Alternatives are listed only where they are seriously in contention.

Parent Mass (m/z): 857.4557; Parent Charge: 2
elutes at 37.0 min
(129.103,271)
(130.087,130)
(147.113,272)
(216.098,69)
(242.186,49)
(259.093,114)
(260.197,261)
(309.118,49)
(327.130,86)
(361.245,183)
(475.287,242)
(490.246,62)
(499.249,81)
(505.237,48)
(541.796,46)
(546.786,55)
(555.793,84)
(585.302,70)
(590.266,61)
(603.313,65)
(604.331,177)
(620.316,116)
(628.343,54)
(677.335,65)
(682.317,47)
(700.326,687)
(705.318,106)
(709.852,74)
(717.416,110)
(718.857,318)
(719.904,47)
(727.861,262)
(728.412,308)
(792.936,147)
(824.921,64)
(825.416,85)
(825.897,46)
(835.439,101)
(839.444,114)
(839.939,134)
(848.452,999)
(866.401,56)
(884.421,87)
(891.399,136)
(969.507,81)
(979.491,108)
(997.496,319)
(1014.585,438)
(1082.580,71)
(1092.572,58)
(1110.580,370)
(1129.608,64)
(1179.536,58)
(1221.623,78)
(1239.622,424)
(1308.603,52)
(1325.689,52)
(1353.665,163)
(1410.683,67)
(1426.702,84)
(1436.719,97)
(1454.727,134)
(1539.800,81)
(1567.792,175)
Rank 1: EELGRDPSLLENTLK, 0.99
Chemical formula: C73H124N20O27 | Error: +1.4 ppm | Bonds covered: 10 of 14
Fragment ions: 129.103: y1-H2O+ | 130.087: y1-NH3+ | 147.113: y1+ | 216.098: NT internal | 242.186: y2-H2O+ | 259.093: b2+ | 260.197: y2+ | 361.245: y3+ | 475.287: y4+ | 490.246: b9-H2O++ | 499.249: b9++ | 546.786: b10-H2O++ | 555.793: b10++ | 585.302: b5+ | 604.331: y5+ | 620.316: b11++ | 677.335: b12++ | 682.317: b6-H2O+ | 700.326: b6+ | 717.416: y6+ | 718.857: b13-H2O++ | 719.904: y13-NH3++ | 727.861: b13++ | 728.412: y13++ | 792.936: y14++ | 848.452: precursor-H2O++ | 866.401: b8-H2O+ | 969.507: a9+ | 979.491: b9-H2O+ | 997.496: b9+ | 1014.585: y9+ | 1082.580: a10+ | 1092.572: b10-H2O+ | 1110.580: b10+ | 1129.608: y10+ | 1221.623: b11-H2O+ | 1239.622: b11+ | 1353.665: b12+ | 1454.727: b13+ | 1539.800: a14+ | 1567.792: b14+

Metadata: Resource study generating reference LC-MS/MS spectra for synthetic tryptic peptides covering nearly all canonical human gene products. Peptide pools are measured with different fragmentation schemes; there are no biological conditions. Experimental condition: run type: standard. Peptides were fragmented with HCD. Material: synthetic peptides.